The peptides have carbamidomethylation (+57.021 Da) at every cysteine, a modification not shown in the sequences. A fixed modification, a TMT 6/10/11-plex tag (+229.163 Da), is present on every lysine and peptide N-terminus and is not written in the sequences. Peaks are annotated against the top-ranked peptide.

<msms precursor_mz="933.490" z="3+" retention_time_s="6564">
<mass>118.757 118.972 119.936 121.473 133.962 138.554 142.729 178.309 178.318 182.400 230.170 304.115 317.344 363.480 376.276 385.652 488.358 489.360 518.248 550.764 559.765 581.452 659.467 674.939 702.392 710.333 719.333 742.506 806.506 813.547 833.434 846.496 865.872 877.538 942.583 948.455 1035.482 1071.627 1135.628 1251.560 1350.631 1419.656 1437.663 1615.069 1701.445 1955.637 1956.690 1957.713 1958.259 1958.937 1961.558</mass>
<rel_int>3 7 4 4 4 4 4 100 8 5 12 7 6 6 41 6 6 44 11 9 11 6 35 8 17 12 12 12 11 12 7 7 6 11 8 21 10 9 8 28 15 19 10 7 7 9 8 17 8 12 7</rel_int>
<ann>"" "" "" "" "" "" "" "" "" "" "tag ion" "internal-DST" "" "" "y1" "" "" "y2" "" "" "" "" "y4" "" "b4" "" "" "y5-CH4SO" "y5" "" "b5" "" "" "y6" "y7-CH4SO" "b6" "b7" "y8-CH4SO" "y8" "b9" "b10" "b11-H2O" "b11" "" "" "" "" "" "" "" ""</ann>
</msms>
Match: LTEEMDSTDVSLLEEAM(ox)GIIK
Estimated probability: 0.99
Molecular formula: C114[13C]8H206N24[15N]2O43S2
Theoretical neutral mass: 2797.4383 Da
Matched intensity: 49%
Bond coverage: 13 of 20
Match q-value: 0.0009

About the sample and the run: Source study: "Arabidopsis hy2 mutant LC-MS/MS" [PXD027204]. Origin (species): Arabidopsis thaliana. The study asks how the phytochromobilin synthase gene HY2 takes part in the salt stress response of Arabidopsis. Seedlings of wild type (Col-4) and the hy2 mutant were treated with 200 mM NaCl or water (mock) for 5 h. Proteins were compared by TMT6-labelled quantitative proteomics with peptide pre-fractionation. The sample was digested using trypsin. Fragmentation was carried out by HCD, with Orbitrap Fusion Lumos as the instrument.